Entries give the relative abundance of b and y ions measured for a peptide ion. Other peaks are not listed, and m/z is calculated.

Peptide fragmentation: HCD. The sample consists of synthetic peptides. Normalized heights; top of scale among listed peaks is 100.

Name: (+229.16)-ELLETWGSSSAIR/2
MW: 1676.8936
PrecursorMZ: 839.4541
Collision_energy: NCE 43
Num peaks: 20
175.119 63 y(1)+
288.203 7 y(2)+
359.213 100 b(1)+
446.272 6 y(4)+
472.297 57 b(2)+
533.304 6 y(5)+
585.381 32 b(3)+
620.336 4 y(6)+
677.358 11 y(7)+
714.424 40 b(4)+
815.471 29 b(5)+
863.437 9 y(8)+
964.485 15 y(9)+
1001.551 3 b(6)+
1058.572 4 b(7)+
1093.527 7 y(10)+
1145.604 2 b(8)+
1206.611 7 y(11)+
1319.695 8 y(12)+
1503.789 4 b(12)+

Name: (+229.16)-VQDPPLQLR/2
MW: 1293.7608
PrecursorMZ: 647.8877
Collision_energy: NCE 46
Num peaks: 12
175.119 47 y(1)+
288.203 7 y(2)+
329.239 35 b(1)+
416.262 6 y(3)+
457.297 31 b(2)+
529.346 3 y(4)+
572.324 90 b(3)+
626.398 10 y(5)+
669.377 15 b(4)+
723.451 100 y(6)+
766.430 2 b(5)+
879.514 2 b(6)+

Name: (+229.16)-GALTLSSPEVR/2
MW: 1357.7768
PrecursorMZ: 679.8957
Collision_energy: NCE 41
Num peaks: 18
175.119 86 y(1)+
274.187 100 y(2)+
287.192 33 b(1)+
358.229 51 b(2)+
471.313 51 b(3)+
500.283 23 y(4)+
501.285 4 y(9)++
572.361 75 b(4)+
587.315 7 y(5)+
674.347 11 y(6)+
685.445 35 b(5)+
772.477 33 b(6)+
787.431 11 y(7)+
859.509 21 b(7)+
888.479 16 y(8)+
1001.563 9 y(9)+
1072.600 7 y(10)+
1085.604 12 b(9)+

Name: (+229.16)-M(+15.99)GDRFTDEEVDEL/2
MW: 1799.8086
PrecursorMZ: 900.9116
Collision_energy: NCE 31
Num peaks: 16
132.102 3 y(1)+
261.145 3 y(2)+
376.171 4 y(3)+
377.206 4 b(1)+
534.753 39 b(7)++
549.254 13 b(3)+
599.274 8 b(8)++
663.795 33 b(9)++
713.330 22 b(10)++
770.843 100 b(11)++
835.364 53 b(12)++
1068.498 5 b(7)+
1252.569 13 y(10)+
1326.583 5 b(9)+
1424.618 5 y(12)+
1425.652 7 b(10)+

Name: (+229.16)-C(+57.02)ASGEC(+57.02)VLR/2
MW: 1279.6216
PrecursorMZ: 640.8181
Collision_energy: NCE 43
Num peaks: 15
175.119 100 y(1)+
288.203 8 y(2)+
387.271 6 y(3)+
390.201 27 b(1)+
461.238 14 b(2)+
547.302 21 y(4)+
548.270 19 b(3)+
605.291 19 b(4)+
676.345 2 y(5)+
733.366 7 y(6)+
734.334 48 b(5)+
820.398 8 y(7)+
891.435 11 y(8)+
894.365 34 b(6)+
993.433 7 b(7)+

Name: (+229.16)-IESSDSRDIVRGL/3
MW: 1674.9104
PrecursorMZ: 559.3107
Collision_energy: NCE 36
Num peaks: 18
132.102 1 y(1)+
189.123 2 y(2)+
343.254 4 b(1)+
345.224 2 y(3)+
444.293 5 y(4)+
458.272 100 y(8)++
472.297 5 b(2)+
502.764 2 b(7)++
557.377 6 y(5)+
559.302 89 y(10)++
560.278 6 b(8)++
602.818 2 y(11)++
616.820 4 b(9)++
646.361 2 b(4)+
666.354 3 b(10)++
667.339 3 y(12)++
672.404 7 y(6)+
761.388 48 b(5)+

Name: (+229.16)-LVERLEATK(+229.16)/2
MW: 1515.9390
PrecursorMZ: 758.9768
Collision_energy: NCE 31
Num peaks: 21
343.254 37 b(1)+
376.276 80 y(1)+
442.323 21 b(2)+
473.798 100 y(6)++
477.323 25 y(2)+
485.300 9 b(6)++
520.819 4 b(7)++
538.319 8 y(7)++
548.361 98 y(3)+
571.365 41 b(3)+
587.853 12 y(8)++
677.403 25 y(4)+
727.466 41 b(4)+
790.487 49 y(5)+
840.550 9 b(5)+
946.588 30 y(6)+
969.593 74 b(6)+
1040.630 11 b(7)+
1075.631 10 y(7)+
1141.678 31 b(8)+
1174.699 21 y(8)+

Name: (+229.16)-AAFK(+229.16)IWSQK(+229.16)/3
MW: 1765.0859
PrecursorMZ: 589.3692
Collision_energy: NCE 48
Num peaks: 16
301.207 98 b(1)+
372.244 100 b(2)+
376.276 61 y(1)+
438.789 48 b(4)++
495.331 16 b(5)++
504.334 29 y(2)+
519.313 59 b(3)+
588.371 7 b(6)++
591.366 64 y(3)+
631.887 5 b(7)++
697.932 4 y(7)++
733.450 5 y(8)++
777.446 54 y(4)+
876.571 10 b(4)+
890.530 11 y(5)+
989.655 3 b(5)+

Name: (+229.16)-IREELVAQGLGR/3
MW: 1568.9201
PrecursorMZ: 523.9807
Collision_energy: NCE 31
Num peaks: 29
175.119 32 y(1)+
232.140 8 y(2)+
250.181 16 b(2)++
265.656 2 y(5)++
301.174 7 y(6)++
314.703 18 b(3)++
343.254 4 b(1)+
345.224 6 y(3)+
350.709 4 y(7)++
379.224 72 b(4)++
402.246 47 y(4)+
435.766 28 b(5)++
485.300 49 b(6)++
520.819 44 b(7)++
530.305 40 y(5)+
584.848 32 b(8)++
601.342 100 y(6)+
613.359 86 b(9)++
669.901 41 b(10)++
698.411 54 b(11)++
700.410 39 y(7)+
757.441 4 b(4)+
813.494 39 y(8)+
870.525 10 b(5)+
942.537 12 y(9)+
969.593 8 b(6)+
1040.630 8 b(7)+
1071.579 9 y(10)+
1225.710 6 b(9)+

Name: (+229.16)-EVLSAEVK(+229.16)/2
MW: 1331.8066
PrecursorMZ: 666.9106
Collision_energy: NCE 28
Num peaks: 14
359.213 99 b(1)+
376.276 85 y(1)+
458.281 100 b(2)+
475.344 78 y(2)+
571.365 79 b(3)+
604.387 38 y(3)+
658.397 89 b(4)+
675.424 43 y(4)+
729.434 28 b(5)+
762.456 76 y(5)+
858.477 54 b(6)+
875.540 63 y(6)+
957.545 31 b(7)+
974.608 46 y(7)+